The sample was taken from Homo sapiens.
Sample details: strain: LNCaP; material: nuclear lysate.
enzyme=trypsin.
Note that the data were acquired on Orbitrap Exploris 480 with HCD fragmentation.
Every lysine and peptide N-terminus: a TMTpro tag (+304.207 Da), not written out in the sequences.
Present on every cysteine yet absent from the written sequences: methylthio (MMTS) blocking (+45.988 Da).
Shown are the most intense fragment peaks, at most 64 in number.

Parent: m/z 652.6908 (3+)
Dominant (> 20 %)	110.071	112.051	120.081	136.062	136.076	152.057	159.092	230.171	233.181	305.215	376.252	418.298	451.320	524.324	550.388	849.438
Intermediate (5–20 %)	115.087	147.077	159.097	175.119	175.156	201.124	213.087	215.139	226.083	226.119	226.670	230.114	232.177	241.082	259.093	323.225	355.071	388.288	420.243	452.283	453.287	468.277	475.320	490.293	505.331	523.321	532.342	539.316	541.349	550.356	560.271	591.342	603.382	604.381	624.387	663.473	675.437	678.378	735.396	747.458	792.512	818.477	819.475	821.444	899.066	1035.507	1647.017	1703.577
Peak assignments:
mz,ion
159.092,imm(W)
305.215,cleaved tag
376.252,b1
451.320,y1
490.293,b2
550.388,y2
591.342,b3
663.473,y3
678.378,b4
735.396,b5
792.512,y4
821.444,a6
849.438,b6
Best candidate: ANTSGNWEELVK
Assignment confidence: 0.99
PTMs: only the fixed ones
Elemental formula: C74[13C]14H140N18[15N]4O27
Explained intensity: 40%
Bonds covered: 10 of 11
Termini: one end was not made by the enzyme
Order taken from the database: W7-E8